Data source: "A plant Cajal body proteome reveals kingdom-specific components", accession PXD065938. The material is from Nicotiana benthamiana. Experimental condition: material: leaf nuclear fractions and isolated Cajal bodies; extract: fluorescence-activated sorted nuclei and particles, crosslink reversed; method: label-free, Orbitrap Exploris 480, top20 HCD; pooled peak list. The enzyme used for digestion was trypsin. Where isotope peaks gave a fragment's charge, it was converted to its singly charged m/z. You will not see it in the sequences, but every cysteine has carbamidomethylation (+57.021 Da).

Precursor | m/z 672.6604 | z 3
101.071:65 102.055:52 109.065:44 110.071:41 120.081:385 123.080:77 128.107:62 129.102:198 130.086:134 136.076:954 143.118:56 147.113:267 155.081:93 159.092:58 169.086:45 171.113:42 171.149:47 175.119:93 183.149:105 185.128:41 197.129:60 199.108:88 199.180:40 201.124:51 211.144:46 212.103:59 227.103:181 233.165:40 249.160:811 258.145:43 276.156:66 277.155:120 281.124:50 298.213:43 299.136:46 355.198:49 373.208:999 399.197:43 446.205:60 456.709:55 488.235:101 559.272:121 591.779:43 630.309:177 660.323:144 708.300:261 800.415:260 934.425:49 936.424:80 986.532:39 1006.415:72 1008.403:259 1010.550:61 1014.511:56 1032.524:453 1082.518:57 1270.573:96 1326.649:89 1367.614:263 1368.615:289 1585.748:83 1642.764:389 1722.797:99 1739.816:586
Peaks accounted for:
| m/z | ion |
|---|---|
| 147.11 | y(1) |
| 276.16 | y(2) |
| 373.21 | y(3) |
| 488.24 | y(4) |
| 559.27 | y(5) |
| 630.31 | y(6) |
| 800.42 | y(8) |
| 1010.55 | y(10) |
| 1585.75 | y(15) |
| 1642.76 | y(16) |
| 1739.82 | y(17) |
| 277.16 | b(2) |
| 129.10 | y(1)-H2O |
| 130.09 | y(1)-NH3 |
| 258.15 | y(2)-H2O |
| 355.20 | y(3)-H2O |
| 249.16 | a(2) |
| 143.12 | internal LG-CO |
| 155.08 | internal PG |
| 171.11 | internal LG |
| 183.15 | internal PL-CO |
| 185.13 | internal LA |
| 199.11 | internal PE-CO |
| 211.14 | internal PL |
| 212.10 | internal PGG |
| 227.10 | internal PE |
| 299.14 | internal PGGS |
| 446.21 | internal PGGSF |
| 102.06 | imm. E |
| 120.08 | imm. F |
| 136.08 | imm. Y |
Proposed peptides:
1) LYPGGSFFDPLGLAADPEK and a sodium ion in place of a proton (+21.982 Da), position not fixed by the fragments 90%
Observed mass: 2014.959 Da